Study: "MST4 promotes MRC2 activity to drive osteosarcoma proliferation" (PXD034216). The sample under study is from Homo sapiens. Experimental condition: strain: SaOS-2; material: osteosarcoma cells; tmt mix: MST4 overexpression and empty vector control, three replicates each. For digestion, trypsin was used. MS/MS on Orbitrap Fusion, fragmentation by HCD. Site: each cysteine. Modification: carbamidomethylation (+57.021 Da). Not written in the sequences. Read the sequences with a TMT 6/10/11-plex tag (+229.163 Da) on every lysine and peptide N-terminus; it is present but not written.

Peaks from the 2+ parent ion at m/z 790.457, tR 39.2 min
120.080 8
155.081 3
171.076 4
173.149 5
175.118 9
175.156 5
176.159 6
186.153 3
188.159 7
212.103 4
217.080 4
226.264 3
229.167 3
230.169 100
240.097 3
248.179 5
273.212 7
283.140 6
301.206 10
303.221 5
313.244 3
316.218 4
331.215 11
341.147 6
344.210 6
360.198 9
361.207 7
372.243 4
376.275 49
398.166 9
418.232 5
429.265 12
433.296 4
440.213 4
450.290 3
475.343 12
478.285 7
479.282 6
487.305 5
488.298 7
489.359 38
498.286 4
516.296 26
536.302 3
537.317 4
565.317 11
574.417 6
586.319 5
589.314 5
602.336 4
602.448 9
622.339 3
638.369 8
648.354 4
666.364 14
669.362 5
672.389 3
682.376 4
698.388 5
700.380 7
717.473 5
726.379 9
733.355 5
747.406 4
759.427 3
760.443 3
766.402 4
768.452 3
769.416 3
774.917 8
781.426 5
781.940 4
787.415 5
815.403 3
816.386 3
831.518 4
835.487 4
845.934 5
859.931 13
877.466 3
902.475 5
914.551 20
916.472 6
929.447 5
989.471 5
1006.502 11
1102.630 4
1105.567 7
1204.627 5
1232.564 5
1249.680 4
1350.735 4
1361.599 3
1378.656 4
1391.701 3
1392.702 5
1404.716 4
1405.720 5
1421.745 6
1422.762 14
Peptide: TFSTPNEVVK, 99%
PTMs: only the fixed ones | Calculated mass: 1578.9023 Da | Explained intensity: 41% | Protein match: Zinc finger and BTB domain-containing protein 2 (ZBTB2, Q8N680) | Location: 456-465 | Measured neutral mass: 1578.899 Da | Residues the ladder does not order: P5-N6
Peak annotations: {"imm. F": 120.080, "cleaved tag": 230.169, "a1": 303.221, "b1": 331.215, "internal-PNE": 341.147, "y1": 376.275, "internal-PNEV": 440.213, "a2": 450.290, "y2": 475.343, "b2": 478.285, "a3": 537.317, "b3": 565.317, "y3": 574.417, "a4": 638.369, "b4-H2O": 648.354, "b4": 666.364, "parent-NH3^2": 781.940, "b6": 877.466, "y6": 914.551, "b7-NH3": 989.471, "b7": 1006.502, "y8": 1102.630, "b8": 1105.567, "b9": 1204.627, "y9": 1249.680}